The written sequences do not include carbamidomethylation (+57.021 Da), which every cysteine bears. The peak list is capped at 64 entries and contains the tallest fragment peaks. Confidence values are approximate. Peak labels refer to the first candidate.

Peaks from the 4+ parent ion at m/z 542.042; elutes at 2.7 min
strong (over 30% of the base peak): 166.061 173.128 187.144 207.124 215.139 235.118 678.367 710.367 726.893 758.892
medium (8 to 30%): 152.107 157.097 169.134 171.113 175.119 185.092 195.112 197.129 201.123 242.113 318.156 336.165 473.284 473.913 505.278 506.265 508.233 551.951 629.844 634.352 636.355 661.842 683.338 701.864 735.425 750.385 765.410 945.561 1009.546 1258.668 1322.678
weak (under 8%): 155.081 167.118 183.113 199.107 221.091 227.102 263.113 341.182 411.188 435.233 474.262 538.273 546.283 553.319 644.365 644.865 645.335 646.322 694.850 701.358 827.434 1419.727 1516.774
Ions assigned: 538.273 is y4, 1009.546 is y8, 505.278 is y8++, 1322.678 is y11 +PTD, 661.842 is y11++, 1419.727 is y12 +P, 710.367 is y12++, 473.913 is y12+++, 1516.774 is y13 +P, 758.892 is y13++, 506.265 is y13+++, 551.951 is y14+++ +H, 215.139 is b2 +LT, 1258.668 is y11-CH4SO, 629.844 is y11-CH4SO++, 678.367 is y12-CH4SO++, 701.358 is y12-H2O++, 726.893 is y13-CH4SO++, 750.385 is y13-NH3++, 197.129 is b2-H2O, 187.144 is a2, 318.156 is internal TPH-H2O, 336.165 is internal TPH, 411.188 is internal PPTD, 435.233 is internal VTPH, 701.864 is y12-H2O++ iso1
Best match: LTVTPHPPPTDTTLRPM[+15.9949]FK
Confidence: 90%
Close rivals: none
Chemical formula: C98H157N25O28S
Calculated mass: 2164.1351 Da
Intensity explained: 50%
Backbone bonds with an ion: 7 of 18
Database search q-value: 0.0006
Measured neutral mass: 2164.139 Da
Order not fixed by the main ion series: L1-T2, V3-P5, P9-D11, T12-R15, P16-K19

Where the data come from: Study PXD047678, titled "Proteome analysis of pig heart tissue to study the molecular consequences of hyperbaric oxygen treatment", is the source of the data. Biological source: Sus scrofa domesticus. Enzyme: trypsin. MS/MS on Q Exactive, fragmentation by HCD.